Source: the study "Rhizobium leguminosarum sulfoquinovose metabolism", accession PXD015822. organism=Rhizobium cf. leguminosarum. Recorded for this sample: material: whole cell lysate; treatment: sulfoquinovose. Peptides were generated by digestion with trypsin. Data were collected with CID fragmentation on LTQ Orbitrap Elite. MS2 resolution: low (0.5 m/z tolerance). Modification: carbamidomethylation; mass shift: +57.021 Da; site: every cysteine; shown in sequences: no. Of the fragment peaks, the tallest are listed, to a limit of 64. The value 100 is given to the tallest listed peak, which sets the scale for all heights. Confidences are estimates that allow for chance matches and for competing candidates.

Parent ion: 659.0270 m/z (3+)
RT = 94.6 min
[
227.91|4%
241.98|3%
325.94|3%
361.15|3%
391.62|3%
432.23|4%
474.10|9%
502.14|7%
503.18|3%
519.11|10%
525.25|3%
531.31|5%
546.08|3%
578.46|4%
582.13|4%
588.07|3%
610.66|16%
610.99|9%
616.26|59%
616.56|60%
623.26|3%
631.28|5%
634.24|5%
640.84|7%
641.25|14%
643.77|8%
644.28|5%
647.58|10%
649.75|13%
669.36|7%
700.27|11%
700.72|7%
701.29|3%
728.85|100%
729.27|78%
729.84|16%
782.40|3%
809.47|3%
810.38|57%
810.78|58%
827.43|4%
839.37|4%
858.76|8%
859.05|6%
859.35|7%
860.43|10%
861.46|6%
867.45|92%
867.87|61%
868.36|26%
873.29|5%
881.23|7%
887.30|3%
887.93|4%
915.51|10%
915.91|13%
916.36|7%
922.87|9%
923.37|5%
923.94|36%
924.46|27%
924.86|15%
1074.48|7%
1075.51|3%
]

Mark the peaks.
m/z 525.25: y5
m/z 669.36: y7 +SG
m/z 782.40: y8 +I
m/z 643.77: y12²⁺
m/z 700.27: y13²⁺ +L
m/z 728.85: y14²⁺ +G
m/z 810.38: y15²⁺ +Y
m/z 867.45: y16²⁺ +N
m/z 923.94: y17²⁺ +L
m/z 616.56: y17³⁺
m/z 519.11: b5

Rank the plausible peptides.
GALNYGLDLLYISGGIHAK
Estimated confidence: 99%

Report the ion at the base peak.
At m/z 728.85: y14²⁺, corresponding to the last 14 residues (GLDLLYISGGIHAK), charge 2+.

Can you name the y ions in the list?
y5, y7, y8, y12, y13, y14, y15, y16 and y17.